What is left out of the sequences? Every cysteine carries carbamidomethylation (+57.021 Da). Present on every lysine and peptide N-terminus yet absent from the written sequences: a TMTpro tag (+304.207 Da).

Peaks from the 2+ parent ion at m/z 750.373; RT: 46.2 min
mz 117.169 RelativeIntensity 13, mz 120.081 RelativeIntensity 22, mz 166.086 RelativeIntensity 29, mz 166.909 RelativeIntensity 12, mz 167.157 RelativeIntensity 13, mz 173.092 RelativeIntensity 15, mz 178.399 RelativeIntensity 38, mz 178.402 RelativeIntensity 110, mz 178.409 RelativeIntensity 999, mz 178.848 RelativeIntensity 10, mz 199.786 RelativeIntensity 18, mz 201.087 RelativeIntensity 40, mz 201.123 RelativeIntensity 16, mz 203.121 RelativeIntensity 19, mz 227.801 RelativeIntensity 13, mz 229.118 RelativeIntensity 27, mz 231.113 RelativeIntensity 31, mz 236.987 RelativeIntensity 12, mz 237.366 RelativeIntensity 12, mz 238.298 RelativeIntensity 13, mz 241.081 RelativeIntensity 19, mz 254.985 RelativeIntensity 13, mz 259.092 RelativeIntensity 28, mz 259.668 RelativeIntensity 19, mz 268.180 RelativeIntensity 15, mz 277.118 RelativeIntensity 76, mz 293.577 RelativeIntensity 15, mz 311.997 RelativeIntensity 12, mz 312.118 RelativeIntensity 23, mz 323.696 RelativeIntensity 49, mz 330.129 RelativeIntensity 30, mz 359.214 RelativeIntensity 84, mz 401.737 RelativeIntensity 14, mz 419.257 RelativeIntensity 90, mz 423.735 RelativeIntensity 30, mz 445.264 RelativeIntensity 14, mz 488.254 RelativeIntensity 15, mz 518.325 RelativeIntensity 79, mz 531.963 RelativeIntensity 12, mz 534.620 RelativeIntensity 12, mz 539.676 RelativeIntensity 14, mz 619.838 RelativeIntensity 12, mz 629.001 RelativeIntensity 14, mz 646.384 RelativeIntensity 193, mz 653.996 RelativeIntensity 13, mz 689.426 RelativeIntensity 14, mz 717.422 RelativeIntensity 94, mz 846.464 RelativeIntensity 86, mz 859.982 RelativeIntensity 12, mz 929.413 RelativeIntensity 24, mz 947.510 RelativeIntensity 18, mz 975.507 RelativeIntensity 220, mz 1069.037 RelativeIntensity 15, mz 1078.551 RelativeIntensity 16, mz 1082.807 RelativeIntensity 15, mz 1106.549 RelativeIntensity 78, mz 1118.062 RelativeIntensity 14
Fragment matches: {"166.086": "y1", "419.257": "b1", "518.325": "b2", "646.384": "b3", "717.422": "b4", "846.464": "b5", "975.507": "b6", "1106.549": "b7", "277.118": "y2-H2O", "689.426": "a4", "947.510": "a6", "1078.551": "a7", "312.118": "int(AEE-H2O)", "330.129": "int(AEE)", "120.081": "imm. F"}
Plausible peptides:
1. NVQAEEMVEF | very strong
Matched intensity: 36%
Protein match: ATP synthase F(1) complex subunit alpha, mitochondrial (ATP5F1A, P25705)
Protein positions: 89-98
Species: Homo sapiens
Peptide ends: one end was not made by the enzyme
Order not shown by the fragments: V8-E9

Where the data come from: The sample is from Homo sapiens. Protein digestion was performed with trypsin. MS2 spectra: HCD, acquired on Orbitrap Fusion Lumos.